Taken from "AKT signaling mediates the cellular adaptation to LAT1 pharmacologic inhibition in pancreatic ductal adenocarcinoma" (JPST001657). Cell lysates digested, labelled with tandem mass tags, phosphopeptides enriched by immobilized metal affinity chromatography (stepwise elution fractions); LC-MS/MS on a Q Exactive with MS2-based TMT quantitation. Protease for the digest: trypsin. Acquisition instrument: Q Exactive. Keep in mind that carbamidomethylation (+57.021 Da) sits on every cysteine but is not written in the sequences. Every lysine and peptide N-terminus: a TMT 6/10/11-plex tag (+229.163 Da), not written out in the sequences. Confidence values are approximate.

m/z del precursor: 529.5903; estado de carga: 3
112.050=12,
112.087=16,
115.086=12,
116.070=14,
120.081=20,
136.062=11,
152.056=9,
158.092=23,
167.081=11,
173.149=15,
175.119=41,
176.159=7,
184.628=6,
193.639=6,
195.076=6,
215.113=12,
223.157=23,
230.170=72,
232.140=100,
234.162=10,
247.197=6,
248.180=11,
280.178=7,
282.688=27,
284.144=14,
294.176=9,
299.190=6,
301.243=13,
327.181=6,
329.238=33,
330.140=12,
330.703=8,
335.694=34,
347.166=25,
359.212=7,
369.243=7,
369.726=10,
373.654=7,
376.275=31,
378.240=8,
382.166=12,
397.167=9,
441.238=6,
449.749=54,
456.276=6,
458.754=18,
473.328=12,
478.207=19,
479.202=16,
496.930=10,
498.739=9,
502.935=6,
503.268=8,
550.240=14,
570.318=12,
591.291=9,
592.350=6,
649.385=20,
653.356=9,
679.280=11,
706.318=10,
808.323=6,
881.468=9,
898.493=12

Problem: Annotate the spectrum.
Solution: y2 (232.140) | cleaved tag (230.170) | b6-H3PO4²⁺ (449.749) | y1 (175.119) | b4-H3PO4²⁺ (335.694) | y3 (347.166) | y1-NH3 (158.092) | y4 (478.207) | imm(R-NH3) (112.087) | y3-NH3 (330.140) | y2-NH3 (215.113) | b3-NH3 (570.318) | b6-H3PO4 (898.493) | precursor-H3PO4³⁺ (496.930) | y6 (706.318) | b3²⁺ (294.176) | b6²⁺ (498.739) | y5 (591.291) | b1²⁺ (193.639) | b2-NH3 (456.276)

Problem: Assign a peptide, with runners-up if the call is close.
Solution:
- RSNT[Phospho]LDIMDGR [99%]

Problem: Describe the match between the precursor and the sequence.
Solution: The mass error is +0.3 ppm, as the calculated m/z is 529.5902.

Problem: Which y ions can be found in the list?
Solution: y1, y2, y3, y4, y5 and y6.

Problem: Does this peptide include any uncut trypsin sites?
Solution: It contains 1, located after R1.